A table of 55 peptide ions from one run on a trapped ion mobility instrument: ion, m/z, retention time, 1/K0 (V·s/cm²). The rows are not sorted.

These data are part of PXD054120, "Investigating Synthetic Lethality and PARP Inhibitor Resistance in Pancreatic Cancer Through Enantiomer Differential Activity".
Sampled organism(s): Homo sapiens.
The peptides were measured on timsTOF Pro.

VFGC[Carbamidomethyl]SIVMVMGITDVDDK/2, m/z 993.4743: 58.7 min, 1/K0 1.181
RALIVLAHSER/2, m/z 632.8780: 18.5 min, 1/K0 0.961
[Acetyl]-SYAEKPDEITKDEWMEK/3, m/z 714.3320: 32.6 min, 1/K0 0.959
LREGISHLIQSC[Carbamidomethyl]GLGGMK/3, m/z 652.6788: 31.7 min, 1/K0 0.876
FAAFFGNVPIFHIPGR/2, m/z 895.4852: 52.4 min, 1/K0 1.166
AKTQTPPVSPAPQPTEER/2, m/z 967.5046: 18.7 min, 1/K0 1.109
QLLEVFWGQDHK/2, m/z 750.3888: 40.1 min, 1/K0 1.071
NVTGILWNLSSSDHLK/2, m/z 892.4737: 41.7 min, 1/K0 1.166
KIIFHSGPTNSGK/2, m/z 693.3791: 13.1 min, 1/K0 0.961
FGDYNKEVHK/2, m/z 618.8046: 13.7 min, 1/K0 0.919
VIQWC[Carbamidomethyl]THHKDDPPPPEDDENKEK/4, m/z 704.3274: 16.9 min, 1/K0 0.930
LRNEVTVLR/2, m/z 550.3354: 20.0 min, 1/K0 0.869
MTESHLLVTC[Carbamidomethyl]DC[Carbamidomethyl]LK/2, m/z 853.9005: 28.9 min, 1/K0 1.100
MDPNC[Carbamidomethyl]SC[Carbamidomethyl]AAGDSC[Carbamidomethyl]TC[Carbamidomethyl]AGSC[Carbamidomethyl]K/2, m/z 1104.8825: 17.1 min, 1/K0 1.153
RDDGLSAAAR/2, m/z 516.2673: 13.1 min, 1/K0 0.844
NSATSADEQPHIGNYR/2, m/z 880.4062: 19.3 min, 1/K0 1.097
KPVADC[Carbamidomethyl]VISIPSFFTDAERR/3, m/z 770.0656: 43.5 min, 1/K0 1.050
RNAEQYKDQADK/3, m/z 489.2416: 9.9 min, 1/K0 0.769
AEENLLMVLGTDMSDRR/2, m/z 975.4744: 45.9 min, 1/K0 1.251
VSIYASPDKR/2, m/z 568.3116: 17.0 min, 1/K0 0.937
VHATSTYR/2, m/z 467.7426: 10.0 min, 1/K0 0.817
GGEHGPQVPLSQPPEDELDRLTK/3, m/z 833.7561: 34.2 min, 1/K0 0.948
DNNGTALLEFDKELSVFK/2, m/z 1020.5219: 50.9 min, 1/K0 1.230
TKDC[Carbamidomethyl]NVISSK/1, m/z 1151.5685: 19.2 min, 1/K0 1.066
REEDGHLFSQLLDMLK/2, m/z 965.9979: 51.2 min, 1/K0 1.162
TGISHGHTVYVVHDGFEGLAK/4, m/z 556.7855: 26.3 min, 1/K0 0.898
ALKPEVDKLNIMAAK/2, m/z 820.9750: 29.2 min, 1/K0 1.161
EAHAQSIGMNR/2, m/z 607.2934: 13.6 min, 1/K0 0.897
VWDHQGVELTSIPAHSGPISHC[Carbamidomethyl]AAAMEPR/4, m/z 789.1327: 33.0 min, 1/K0 1.062
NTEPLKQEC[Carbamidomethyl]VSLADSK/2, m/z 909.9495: 23.4 min, 1/K0 1.105
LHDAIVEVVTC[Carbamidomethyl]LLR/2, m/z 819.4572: 53.4 min, 1/K0 1.080
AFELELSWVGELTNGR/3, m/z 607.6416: 58.9 min, 1/K0 0.867
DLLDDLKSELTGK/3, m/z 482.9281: 52.1 min, 1/K0 0.794
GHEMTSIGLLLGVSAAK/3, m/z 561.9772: 38.3 min, 1/K0 0.916
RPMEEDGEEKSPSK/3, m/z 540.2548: 7.6 min, 1/K0 0.852
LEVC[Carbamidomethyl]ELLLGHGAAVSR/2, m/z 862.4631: 35.7 min, 1/K0 1.154
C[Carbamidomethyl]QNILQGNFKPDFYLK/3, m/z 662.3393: 41.0 min, 1/K0 0.951
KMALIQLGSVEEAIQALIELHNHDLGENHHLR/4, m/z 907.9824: 53.2 min, 1/K0 1.081
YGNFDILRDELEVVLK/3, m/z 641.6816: 56.3 min, 1/K0 0.844
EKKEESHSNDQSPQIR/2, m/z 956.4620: 7.4 min, 1/K0 1.101
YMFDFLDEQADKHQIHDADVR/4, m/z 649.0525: 37.1 min, 1/K0 0.925
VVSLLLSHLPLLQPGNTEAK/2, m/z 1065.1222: 49.4 min, 1/K0 1.272
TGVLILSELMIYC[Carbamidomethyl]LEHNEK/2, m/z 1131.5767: 56.4 min, 1/K0 1.335
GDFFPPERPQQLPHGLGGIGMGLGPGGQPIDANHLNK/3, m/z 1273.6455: 41.4 min, 1/K0 1.099
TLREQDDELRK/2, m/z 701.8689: 13.0 min, 1/K0 0.976
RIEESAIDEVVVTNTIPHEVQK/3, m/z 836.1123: 35.0 min, 1/K0 1.091
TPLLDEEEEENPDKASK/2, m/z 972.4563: 24.8 min, 1/K0 1.171
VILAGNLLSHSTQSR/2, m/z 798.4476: 30.4 min, 1/K0 1.120
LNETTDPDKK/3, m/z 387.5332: 7.9 min, 1/K0 0.694
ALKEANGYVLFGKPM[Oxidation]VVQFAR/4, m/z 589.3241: 39.2 min, 1/K0 0.879
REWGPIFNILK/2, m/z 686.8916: 43.6 min, 1/K0 0.969
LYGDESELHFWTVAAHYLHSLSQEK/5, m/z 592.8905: 52.1 min, 1/K0 0.898
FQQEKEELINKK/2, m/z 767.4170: 15.1 min, 1/K0 1.050
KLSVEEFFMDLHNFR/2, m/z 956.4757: 48.0 min, 1/K0 1.224
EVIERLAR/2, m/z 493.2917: 27.9 min, 1/K0 0.840